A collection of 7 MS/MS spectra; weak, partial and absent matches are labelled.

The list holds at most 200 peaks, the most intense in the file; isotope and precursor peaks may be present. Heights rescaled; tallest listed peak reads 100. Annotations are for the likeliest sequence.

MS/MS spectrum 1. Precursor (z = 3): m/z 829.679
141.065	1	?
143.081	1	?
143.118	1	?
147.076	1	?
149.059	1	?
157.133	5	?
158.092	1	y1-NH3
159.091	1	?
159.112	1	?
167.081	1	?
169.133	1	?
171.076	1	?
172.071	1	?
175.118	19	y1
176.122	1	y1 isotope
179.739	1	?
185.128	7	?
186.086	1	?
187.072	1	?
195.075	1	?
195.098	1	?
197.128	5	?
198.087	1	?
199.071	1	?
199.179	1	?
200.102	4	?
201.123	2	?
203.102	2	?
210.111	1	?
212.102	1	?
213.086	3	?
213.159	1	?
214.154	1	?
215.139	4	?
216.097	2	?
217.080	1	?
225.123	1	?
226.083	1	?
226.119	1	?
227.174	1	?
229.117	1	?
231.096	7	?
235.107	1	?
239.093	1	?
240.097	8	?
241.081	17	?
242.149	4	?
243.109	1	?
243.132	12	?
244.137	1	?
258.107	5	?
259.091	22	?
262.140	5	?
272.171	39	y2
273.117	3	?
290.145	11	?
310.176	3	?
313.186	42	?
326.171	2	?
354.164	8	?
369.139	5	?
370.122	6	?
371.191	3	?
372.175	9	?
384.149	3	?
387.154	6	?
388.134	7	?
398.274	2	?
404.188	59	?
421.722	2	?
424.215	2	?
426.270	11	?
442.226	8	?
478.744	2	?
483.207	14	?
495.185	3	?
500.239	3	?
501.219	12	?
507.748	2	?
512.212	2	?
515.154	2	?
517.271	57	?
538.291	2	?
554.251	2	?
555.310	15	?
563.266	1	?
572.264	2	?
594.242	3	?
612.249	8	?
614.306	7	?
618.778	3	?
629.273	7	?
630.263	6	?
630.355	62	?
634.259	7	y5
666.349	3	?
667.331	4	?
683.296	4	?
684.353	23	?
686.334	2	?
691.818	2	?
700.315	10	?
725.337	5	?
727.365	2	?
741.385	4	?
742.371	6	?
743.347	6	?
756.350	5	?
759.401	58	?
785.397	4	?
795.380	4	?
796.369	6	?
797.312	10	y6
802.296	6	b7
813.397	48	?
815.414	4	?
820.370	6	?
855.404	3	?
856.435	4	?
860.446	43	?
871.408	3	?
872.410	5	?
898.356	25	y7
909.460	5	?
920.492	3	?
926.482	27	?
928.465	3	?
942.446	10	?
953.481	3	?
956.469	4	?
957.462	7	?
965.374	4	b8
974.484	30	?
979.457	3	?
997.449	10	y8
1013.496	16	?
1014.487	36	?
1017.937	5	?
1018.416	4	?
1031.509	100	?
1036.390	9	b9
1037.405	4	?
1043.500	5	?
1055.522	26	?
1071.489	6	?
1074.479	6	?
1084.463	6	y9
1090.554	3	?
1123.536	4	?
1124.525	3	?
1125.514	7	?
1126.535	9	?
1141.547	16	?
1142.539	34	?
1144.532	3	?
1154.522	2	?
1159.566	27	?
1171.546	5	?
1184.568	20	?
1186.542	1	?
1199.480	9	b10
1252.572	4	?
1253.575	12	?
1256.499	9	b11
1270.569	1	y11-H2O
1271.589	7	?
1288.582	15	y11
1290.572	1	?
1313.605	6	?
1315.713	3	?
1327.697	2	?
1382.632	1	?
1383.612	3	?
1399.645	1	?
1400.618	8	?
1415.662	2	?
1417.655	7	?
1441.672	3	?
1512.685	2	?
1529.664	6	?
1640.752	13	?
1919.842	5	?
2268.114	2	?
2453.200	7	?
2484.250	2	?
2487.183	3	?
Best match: HSGEEN[+0.9840]FYAYGFSVTYSC[+57.0215]DPR
Match confidence: likely, 75%
Close rivals: none

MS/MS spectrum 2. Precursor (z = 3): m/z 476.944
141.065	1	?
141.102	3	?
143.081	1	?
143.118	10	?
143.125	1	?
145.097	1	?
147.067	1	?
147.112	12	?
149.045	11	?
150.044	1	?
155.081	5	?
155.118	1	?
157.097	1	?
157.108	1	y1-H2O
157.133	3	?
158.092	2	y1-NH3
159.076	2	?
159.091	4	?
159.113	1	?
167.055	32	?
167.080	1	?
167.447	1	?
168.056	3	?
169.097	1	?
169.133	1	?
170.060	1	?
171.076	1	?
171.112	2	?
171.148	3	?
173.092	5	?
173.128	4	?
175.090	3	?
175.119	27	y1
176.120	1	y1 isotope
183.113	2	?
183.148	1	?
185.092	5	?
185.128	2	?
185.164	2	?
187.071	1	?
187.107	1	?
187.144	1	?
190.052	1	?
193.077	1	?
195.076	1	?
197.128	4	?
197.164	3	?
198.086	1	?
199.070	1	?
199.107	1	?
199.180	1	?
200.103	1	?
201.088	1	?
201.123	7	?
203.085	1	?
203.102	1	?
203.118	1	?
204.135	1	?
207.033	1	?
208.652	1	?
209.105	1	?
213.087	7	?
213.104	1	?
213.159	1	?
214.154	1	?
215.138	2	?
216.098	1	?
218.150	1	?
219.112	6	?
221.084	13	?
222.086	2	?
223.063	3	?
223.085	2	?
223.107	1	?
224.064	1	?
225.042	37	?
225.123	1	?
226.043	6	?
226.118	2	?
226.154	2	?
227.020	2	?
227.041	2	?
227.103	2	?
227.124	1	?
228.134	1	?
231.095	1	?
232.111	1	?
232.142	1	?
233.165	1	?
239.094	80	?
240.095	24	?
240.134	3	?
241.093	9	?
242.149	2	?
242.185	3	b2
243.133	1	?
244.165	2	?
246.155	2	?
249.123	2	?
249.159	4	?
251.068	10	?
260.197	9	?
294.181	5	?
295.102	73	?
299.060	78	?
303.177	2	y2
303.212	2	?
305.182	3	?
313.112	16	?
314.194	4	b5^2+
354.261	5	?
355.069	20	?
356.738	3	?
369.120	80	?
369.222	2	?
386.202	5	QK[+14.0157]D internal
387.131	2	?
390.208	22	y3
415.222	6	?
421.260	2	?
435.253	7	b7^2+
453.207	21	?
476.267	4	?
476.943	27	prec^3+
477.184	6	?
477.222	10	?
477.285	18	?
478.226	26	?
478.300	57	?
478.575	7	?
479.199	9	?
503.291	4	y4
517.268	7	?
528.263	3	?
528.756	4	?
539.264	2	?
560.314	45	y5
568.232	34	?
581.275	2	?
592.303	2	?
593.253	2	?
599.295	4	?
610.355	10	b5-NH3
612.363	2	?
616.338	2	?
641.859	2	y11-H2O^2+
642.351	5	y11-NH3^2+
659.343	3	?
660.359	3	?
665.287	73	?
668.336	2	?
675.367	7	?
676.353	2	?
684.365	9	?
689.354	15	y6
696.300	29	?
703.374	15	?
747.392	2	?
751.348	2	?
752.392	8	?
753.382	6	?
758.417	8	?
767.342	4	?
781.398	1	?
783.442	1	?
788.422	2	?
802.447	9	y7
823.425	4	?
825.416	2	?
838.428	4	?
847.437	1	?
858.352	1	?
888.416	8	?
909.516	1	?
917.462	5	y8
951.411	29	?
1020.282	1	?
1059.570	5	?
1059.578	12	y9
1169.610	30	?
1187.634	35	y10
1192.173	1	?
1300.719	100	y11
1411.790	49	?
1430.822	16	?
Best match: KLQK[+14.0157]DLEGLSQR
Match confidence: probable, 85%
Close rivals: none
Calculated monoisotopic mass: 1427.8096 Da | Bonds covered: 11 of 11

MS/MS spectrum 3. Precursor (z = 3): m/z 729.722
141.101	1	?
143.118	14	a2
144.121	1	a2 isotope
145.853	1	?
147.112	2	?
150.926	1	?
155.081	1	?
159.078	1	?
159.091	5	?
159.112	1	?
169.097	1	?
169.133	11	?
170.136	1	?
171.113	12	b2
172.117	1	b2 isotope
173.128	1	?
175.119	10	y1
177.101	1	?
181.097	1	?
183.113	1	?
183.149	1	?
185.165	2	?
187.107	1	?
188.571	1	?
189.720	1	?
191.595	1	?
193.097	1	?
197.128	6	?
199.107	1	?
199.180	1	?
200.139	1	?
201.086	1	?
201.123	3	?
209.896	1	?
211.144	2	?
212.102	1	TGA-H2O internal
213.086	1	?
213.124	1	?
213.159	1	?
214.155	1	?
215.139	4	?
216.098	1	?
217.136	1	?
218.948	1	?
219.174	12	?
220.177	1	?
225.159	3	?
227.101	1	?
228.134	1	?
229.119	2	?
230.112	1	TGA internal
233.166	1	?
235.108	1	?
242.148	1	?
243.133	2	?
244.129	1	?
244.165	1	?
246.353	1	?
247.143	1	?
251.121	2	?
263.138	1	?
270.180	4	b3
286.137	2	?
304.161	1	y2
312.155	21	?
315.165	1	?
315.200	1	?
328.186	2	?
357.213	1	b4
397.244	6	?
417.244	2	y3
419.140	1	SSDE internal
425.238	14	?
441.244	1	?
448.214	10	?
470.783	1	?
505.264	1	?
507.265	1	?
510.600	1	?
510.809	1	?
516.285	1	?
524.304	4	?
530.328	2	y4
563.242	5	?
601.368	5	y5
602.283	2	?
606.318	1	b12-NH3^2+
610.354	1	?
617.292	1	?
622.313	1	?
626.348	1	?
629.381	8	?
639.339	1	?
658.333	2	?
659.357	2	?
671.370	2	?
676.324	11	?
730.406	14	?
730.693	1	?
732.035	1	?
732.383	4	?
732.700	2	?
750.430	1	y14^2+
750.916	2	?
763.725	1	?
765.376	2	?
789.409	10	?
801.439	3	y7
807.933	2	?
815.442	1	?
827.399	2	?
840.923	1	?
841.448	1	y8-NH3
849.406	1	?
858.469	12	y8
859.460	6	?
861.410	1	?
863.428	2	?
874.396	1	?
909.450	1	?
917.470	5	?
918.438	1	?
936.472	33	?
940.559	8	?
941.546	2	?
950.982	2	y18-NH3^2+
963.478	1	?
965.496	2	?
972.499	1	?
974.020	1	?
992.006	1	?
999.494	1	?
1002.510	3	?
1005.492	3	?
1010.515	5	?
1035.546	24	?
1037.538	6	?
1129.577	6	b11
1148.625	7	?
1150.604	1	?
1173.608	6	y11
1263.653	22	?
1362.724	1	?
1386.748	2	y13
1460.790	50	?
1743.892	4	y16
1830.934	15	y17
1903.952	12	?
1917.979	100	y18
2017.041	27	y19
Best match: GLVSSDELAK[+14.0157]DVTGAEALLER
Match confidence: likely, 80%
Close rivals: none

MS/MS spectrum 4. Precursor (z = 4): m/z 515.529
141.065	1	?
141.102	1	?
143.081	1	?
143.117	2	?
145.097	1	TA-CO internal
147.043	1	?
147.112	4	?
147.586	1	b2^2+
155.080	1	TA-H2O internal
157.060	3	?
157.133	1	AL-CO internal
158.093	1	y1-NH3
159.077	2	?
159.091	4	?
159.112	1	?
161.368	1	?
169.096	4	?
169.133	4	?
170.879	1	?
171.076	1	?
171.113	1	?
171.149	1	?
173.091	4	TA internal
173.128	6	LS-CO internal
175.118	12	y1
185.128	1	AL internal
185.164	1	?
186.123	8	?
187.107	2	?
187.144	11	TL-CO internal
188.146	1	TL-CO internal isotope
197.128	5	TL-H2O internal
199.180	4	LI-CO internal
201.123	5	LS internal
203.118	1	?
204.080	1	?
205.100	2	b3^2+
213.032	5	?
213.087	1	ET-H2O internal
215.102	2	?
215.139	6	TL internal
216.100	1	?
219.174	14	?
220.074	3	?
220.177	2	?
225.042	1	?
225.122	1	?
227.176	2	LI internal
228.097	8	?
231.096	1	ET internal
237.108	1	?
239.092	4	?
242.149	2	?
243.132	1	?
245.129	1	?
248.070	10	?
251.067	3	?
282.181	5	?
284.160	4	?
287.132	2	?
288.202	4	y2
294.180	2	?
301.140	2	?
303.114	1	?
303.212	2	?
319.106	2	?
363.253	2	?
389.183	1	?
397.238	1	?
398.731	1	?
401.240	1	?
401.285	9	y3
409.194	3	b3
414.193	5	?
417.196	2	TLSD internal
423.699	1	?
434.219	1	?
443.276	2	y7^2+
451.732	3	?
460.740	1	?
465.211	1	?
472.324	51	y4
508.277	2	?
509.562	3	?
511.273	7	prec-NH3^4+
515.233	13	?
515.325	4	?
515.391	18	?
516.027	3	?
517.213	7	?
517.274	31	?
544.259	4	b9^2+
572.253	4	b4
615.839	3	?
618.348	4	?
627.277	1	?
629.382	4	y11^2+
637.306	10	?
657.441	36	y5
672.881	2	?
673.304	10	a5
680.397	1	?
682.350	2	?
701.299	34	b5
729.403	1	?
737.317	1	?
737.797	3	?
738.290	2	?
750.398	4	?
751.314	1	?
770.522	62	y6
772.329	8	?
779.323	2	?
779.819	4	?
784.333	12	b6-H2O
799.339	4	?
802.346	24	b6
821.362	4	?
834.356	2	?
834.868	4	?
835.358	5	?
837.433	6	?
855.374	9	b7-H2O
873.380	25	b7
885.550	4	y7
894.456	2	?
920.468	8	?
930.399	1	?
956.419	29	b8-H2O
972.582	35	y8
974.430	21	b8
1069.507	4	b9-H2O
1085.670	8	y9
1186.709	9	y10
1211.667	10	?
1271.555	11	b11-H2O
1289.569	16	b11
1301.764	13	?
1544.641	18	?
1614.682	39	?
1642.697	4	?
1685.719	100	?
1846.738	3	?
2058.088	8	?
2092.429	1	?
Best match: HRDYETATLSDIK[+57.0215]ALIR
Match confidence: probable, 90%
Close rivals: none
Calculated monoisotopic mass: 2058.0858 Da | Bonds covered: 15 of 16

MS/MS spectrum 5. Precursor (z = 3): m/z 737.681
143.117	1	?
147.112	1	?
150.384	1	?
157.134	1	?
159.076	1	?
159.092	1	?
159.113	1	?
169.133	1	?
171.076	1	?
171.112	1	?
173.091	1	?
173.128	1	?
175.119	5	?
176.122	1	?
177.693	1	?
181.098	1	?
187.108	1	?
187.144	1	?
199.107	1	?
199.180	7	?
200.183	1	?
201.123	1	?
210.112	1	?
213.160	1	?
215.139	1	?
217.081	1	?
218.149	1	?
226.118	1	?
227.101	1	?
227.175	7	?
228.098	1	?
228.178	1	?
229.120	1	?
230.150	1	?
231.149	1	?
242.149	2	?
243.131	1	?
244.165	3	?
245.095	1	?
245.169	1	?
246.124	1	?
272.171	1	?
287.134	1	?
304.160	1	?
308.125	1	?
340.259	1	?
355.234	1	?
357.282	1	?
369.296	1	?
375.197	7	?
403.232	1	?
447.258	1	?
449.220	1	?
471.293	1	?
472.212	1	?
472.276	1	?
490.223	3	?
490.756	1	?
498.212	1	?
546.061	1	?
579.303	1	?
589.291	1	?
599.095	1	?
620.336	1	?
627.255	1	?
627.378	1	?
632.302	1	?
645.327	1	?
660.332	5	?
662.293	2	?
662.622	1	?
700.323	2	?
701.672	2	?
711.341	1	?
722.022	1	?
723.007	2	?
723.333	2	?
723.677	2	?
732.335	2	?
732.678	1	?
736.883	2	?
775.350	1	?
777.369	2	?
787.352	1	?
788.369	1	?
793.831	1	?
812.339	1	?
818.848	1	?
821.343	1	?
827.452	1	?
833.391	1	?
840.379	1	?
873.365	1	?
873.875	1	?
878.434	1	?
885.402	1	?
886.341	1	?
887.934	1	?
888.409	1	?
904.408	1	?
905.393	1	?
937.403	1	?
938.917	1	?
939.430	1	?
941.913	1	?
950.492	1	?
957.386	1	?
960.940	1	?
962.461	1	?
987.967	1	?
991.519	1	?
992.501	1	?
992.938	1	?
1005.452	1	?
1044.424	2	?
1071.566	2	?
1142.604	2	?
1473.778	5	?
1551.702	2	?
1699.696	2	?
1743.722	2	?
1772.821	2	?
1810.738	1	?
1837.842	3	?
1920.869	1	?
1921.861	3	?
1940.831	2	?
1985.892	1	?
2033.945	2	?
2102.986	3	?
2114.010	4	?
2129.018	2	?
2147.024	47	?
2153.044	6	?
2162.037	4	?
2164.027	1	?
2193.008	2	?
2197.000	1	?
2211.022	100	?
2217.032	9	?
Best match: no confident match

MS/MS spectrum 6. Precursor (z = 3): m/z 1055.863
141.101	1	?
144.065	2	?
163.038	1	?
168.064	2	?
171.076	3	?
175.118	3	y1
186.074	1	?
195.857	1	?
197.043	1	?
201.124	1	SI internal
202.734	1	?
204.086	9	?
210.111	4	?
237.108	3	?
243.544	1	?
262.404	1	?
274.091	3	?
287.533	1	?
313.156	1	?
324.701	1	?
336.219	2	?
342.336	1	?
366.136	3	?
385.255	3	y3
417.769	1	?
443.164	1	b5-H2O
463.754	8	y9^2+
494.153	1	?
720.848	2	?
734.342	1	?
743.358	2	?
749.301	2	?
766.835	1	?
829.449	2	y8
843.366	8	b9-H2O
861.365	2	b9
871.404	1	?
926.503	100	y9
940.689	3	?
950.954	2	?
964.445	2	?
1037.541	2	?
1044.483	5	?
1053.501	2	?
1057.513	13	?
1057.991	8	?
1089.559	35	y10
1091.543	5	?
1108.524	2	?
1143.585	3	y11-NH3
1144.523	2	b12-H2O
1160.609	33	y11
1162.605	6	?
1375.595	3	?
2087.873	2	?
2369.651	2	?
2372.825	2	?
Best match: ASNGMEASITVTVTGTQGANLAYPAGSTQPIR via the M+2 peak
Match confidence: possible, 60%
Close rivals: none

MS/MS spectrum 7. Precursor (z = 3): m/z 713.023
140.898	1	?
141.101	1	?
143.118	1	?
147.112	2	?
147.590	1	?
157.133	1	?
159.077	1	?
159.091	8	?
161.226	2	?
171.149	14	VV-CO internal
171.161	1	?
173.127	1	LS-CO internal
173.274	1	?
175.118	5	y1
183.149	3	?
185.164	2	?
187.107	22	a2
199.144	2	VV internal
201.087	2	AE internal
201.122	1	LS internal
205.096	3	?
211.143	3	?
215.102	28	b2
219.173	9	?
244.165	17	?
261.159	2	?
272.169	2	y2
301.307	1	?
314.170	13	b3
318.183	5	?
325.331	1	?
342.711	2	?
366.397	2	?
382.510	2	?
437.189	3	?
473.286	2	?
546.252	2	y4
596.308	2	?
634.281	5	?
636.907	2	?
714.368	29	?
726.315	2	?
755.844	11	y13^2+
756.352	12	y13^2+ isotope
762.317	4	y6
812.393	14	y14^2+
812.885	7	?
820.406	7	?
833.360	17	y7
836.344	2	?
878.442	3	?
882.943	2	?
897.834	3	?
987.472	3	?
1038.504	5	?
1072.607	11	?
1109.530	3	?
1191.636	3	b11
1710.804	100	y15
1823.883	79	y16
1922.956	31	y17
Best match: DVVLSIVNDLTIAESNC[+57.0215]PR with a sodium ion in place of a proton (+21.982 Da); the site is not settled
Match confidence: probable, 90%
Close rivals: none

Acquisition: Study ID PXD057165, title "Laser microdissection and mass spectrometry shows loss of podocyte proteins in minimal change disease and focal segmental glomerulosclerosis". The specimen is from Homo sapiens. FFPE kidney sections on PEN slides, deparaffinized; glomeruli laser-microdissected; proteins extracted by heating at 98°C in Tris/zwittergent, reduced with TCEP, alkylated with iodoacetamide, digested with trypsin/LysC; label-free LC-MS/MS on Q Exactive. Cleavage enzyme: trypsin. Spectra were acquired on Q Exactive.